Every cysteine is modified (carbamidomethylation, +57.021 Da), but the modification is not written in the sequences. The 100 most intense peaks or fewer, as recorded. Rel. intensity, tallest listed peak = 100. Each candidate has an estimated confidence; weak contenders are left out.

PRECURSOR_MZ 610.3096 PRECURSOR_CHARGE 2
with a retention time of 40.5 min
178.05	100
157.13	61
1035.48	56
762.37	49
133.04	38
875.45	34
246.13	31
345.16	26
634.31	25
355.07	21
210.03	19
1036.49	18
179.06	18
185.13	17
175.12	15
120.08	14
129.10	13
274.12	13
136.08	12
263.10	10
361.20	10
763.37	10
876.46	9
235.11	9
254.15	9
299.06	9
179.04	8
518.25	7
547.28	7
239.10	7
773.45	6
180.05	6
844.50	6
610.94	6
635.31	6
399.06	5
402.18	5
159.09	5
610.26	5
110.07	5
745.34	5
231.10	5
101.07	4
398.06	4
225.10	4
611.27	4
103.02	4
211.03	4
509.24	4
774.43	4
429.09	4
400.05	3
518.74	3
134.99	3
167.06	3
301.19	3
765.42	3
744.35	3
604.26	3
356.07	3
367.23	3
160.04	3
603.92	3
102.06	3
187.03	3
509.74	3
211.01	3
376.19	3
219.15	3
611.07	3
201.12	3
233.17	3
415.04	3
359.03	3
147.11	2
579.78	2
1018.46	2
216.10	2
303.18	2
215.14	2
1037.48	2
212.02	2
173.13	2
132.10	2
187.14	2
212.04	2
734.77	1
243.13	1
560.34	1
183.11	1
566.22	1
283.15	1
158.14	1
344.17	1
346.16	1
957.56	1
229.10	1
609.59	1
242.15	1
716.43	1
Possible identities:
1. AICIQSWWR (confidence 0.99)
PTMs: only the fixed ones
Chemical formula: C56H82N16O13S
Mass error: +6.4 ppm
Share of listed intensity explained: 53%
Measured neutral mass: 1218.605 Da
Order not shown by the fragments: A1-I2
Marked peaks: 101.07 (imm(Q)) | 133.04 (imm(C(cam))) | 157.13 (a2) | 158.14 (a2 iso1) | 159.09 (imm(W)) | 175.12 (y1) | 185.13 (b2) | 216.10 (int QS) | 242.15 (int IQ) | 246.13 (int IC-CO) | 274.12 (int IC) | 344.17 (y2-NH3) | 345.16 (b3) | 346.16 (b3 iso1) | 361.20 (y2) | 402.18 (int CIQ) | 509.24 (y7-H2O^2) | 518.25 (y7^2) | 518.74 (y7^2 iso1) | 547.28 (y3) | 634.31 (y4) | 635.31 (y4 iso1) | 744.35 (y5-H2O) | 745.34 (y5-NH3) | 762.37 (y5) | 763.37 (y5 iso1) | 875.45 (y6) | 876.46 (y6 iso1) | 1018.46 (y7-NH3) | 1035.48 (y7) | 1036.49 (y7 iso1)

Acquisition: The sample was prepared from Homo sapiens. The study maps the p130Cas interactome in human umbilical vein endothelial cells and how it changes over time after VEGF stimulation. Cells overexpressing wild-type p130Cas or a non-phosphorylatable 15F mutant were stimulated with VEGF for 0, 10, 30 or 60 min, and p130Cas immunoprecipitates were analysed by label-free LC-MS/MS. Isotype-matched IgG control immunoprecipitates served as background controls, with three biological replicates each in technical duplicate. Sample conditions: strain: HUVEC; material: endothelial cell lysate immunoprecipitate; treatment: VEGF; time: 60 min; extract: control IP (mouse IgG); method: nanoLC-MS/MS Q Exactive, label-free DDA. The technique used to fragment the peptides was HCD.